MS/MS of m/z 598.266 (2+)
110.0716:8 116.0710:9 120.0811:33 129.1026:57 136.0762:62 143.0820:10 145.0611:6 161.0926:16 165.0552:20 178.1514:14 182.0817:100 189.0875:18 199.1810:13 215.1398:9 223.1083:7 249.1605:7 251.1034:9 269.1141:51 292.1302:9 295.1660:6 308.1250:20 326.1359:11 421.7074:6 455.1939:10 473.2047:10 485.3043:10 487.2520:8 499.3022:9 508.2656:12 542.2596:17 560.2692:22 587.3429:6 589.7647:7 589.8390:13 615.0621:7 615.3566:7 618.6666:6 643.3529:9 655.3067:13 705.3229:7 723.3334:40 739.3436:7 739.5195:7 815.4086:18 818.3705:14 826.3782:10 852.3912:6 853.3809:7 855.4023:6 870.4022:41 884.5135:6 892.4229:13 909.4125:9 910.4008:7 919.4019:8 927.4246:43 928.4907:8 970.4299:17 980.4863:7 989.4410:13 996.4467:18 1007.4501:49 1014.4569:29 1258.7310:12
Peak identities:
182.0817 → y1
269.1141 → y2
326.1359 → y3
473.2047 → y4
892.4229 → y7
1007.4501 → y8
189.0875 → b2
560.2692 → b5
723.3334 → b6
870.4022 → b7
927.4246 → b8
1014.4569 → b9
251.1034 → y2-H2O
308.1250 → y3-H2O
455.1939 → y4-H2O
989.4410 → y8-H2O
542.2596 → b5-H2O
705.3229 → b6-H2O
852.3912 → b7-H2O
853.3809 → b7-NH3
909.4125 → b8-H2O
910.4008 → b8-NH3
996.4467 → b9-H2O
161.0926 → a2
145.0611 → GS internal
292.1302 → QY internal
120.0811 → F immonium
136.0762 → Y immonium
Putative peptide: STDKQYFGSY
Certainty: 0.99
Other contenders: none found
Modified residues: none
Elemental formula: C54H74N12O19
Calculated mass: 1194.5193 Da
Explained intensity: 63%
Source protein: Immunoglobulin superfamily member 3 (IGSF3, O75054)
Organism: Homo sapiens
Stretches of unproven order: S1-T2, K4-Q5

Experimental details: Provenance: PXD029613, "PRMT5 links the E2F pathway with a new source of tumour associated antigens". Sample source (organism): Homo sapiens. Protease treatment was omitted before the peptides were measured. The mass spectrometer used for acquisition was Orbitrap Fusion Lumos.